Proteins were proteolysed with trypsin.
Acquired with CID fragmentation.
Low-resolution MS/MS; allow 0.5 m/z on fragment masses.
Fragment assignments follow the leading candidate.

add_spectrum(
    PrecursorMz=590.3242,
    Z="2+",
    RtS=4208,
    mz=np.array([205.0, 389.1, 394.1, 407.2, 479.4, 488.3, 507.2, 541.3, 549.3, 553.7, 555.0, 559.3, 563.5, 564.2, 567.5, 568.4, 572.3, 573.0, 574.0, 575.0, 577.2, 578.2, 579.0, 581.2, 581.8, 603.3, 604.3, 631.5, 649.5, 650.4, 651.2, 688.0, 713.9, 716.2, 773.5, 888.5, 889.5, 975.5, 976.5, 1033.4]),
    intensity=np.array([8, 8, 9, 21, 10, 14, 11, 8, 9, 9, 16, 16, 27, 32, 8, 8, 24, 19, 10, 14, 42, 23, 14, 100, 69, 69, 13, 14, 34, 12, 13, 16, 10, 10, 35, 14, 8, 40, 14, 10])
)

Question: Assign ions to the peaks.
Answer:
581.2 p-H2O^2
603.3 y(5)
577.2 b(6)
975.5 y(9)
773.5 y(7)
407.2 b(4) or y(3)
559.3 b(6)-H2O
488.3 y(4)-H2O or y(9)^2
888.5 y(8)
976.5 y(9) 13C
604.3 y(5) 13C
1033.4 b(10)
479.4 y(9)-H2O^2
549.3 a(6)
389.1 b(4)-H2O
889.5 y(8) 13C
205.0 b(2)

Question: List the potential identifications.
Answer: {"GFSDGLPVFLK": "99%"}